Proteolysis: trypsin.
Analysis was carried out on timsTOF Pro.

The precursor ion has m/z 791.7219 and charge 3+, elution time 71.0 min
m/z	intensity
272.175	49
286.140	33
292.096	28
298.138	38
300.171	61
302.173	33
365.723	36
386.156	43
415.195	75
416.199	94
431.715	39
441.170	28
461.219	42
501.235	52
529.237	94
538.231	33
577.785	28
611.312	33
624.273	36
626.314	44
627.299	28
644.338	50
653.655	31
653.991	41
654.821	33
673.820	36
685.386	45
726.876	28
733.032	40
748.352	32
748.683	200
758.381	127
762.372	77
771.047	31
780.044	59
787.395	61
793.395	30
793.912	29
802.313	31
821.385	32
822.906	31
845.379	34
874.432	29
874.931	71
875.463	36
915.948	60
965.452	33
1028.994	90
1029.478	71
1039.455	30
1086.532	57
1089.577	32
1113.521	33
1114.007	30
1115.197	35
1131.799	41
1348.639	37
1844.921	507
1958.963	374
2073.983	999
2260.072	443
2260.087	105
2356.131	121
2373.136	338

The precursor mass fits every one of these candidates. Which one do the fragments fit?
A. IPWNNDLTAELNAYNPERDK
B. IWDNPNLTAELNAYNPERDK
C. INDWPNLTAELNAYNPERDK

The answer is B. Matched b and y ions stand at 7 for A, 13 for B and 9 for C.

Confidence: secure
Ions assigned:
2073.98 y18
1844.92 y16
2260.07 y19
1958.96 y17
2373.14 parent
758.38 y6
529.24 b4
1028.99 y18-NH3^2+
415.20 b3
300.17 b2
644.34 y5
272.18 a2
626.31 y5-H2O
461.22 y7^2+
653.99 y17^3+ M+1
1348.64 y11
653.66 y17^3+
1114.01 b19^2+
874.43 y15^2+
441.17 internal DNPN
627.30 y5-NH3